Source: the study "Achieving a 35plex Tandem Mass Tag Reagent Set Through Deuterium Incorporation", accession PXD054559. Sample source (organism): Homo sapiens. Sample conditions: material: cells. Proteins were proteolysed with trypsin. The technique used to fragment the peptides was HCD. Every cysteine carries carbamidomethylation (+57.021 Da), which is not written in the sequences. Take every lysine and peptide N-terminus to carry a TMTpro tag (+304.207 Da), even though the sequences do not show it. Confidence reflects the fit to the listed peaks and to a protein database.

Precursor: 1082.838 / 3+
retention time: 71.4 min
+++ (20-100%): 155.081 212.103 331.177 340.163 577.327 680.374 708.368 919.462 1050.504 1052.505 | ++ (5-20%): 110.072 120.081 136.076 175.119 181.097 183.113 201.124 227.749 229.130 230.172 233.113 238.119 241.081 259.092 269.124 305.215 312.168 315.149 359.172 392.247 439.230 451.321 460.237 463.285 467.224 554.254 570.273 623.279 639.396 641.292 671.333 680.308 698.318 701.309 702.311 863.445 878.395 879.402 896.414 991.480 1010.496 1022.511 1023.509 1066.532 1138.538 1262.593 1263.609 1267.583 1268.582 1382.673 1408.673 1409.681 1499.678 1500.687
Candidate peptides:
#1 SAGGMPGGMPGGFPGGGAPPSGGASSGPTIEEVD, high
Calculated monoisotopic mass: 3245.4930 Da
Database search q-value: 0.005
Protein's organism: Homo sapiens
Observed mass: 3245.492 Da
Termini: one end was not made by the enzyme
Order taken from the database: P6-G8, P10-F13, P14-A18, P19-E32, V33-D34
Annotated peaks:
| m/z | ion |
|---|---|
| 120.081 | imm. F |
| 212.103 | int PGG |
| 233.113 | y2 |
| 269.124 | int PGGG |
| 305.215 | tag ion |
| 340.163 | int PGGGA |
| 359.172 | int PGGF |
| 392.247 | b1 |
| 463.285 | b2 |
| 467.224 | int PPSGGA |
| 577.327 | b4 |
| 680.374 | a5 |
| 708.368 | b5 |
| 919.462 | b8 |
| 1022.511 | a9 |
| 1023.509 | a9 M+1 |
| 1050.504 | b9 |
| 1408.673 | b13 |
| 1409.681 | b13 M+1 |
| 1499.678 | y16 |
| 1500.687 | y16 M+1 |